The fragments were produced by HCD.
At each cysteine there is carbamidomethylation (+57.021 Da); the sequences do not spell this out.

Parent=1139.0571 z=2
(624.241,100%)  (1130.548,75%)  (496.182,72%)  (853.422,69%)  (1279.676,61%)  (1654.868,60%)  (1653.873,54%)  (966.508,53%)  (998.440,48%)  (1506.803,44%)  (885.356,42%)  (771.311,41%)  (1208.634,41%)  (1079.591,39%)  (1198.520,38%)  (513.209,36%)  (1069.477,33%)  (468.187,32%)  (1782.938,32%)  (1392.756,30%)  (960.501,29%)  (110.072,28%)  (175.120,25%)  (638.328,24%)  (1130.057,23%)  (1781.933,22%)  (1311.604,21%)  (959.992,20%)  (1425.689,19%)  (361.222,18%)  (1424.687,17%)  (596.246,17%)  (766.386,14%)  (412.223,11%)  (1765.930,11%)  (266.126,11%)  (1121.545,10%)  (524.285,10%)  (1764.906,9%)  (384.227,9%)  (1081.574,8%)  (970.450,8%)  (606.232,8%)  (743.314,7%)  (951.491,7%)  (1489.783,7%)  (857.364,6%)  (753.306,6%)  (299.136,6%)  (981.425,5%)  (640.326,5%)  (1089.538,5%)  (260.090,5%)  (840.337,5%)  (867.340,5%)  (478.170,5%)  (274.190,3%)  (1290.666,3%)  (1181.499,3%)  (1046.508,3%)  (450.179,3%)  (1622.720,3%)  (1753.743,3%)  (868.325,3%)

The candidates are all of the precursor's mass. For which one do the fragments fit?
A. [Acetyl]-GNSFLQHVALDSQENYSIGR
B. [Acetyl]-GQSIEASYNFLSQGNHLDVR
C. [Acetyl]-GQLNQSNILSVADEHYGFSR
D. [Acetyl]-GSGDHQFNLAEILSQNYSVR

(D)

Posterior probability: 0.99
Identified fragments:
* 175.12 = y1
* 274.19 = y2
* 361.22 = y3
* 524.29 = y4
* 638.33 = y5
* 766.39 = y6
* 853.42 = y7
* 966.51 = y8
* 1079.59 = y9
* 1208.63 = y10
* 1279.68 = y11
* 1392.76 = y12
* 1506.80 = y13
* 1653.87 = y14
* 1781.93 = y15
* 959.99 = y16++
* 1089.54 = y19++
* 496.18 = b5
* 624.24 = b6
* 771.31 = b7
* 885.36 = b8
* 998.44 = b9
* 1069.48 = b10
* 1198.52 = b11
* 1311.60 = b12
* 1424.69 = b13
* 1489.78 = y13-NH3
* 1764.91 = y15-NH3
* 951.49 = y16-NH3++
* 478.17 = b5-H2O
* 606.23 = b6-H2O
* 753.31 = b7-H2O
* 867.34 = b8-H2O
* 868.33 = b8-NH3
* 1181.50 = b11-NH3
* 468.19 = a5
* 596.25 = a6
* 743.31 = a7
* 857.36 = a8
* 970.45 = a9
* 1130.06 = precursor-H2O++
* 1130.55 = precursor-NH3++
* 260.09 = internal SGD
* 266.13 = internal HQ
* 110.07 = immonium H
* 960.50 = y16++ isotope
* 1425.69 = b13 isotope
* 1654.87 = y14 isotope
* 1782.94 = y15 isotope